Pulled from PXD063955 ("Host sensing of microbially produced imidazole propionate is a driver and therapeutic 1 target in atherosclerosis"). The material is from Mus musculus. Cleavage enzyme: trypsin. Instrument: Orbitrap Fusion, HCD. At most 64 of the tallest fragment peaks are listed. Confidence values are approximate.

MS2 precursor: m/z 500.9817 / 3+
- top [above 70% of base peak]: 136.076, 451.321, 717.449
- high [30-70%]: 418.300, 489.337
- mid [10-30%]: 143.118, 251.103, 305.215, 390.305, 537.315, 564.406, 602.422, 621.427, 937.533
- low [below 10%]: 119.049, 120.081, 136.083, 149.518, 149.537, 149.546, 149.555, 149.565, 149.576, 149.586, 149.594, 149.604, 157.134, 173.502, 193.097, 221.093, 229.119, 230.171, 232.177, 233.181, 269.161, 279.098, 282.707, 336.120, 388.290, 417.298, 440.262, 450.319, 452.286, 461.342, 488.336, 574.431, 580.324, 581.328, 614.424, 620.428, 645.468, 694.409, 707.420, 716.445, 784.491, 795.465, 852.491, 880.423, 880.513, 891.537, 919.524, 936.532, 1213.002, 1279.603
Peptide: [+304.2071]-LALDYGIK[+304.2071] (70%); alternatively [+304.2071]-LAIDYGIK[+304.2071] (25%)
I/L variants: identical fragment masses.
Matched peaks (first sequence): 451.321 y1, 564.406 y2, 282.707 y2 2+, 621.427 y3, 784.491 y4, 418.300 b1, 489.337 b2, 602.422 b3, 717.449 b4, 880.513 b5, 937.533 b6, 919.524 b6-H2O, 390.305 a1, 461.342 a2, 574.431 a3, 193.097 int(YG-CO), 221.093 int(YG), 229.119 int(LD), 251.103 int(DY-CO), 279.098 int(DY), 336.120 int(DYG), 136.076 Imm-Y, 305.215 whole tag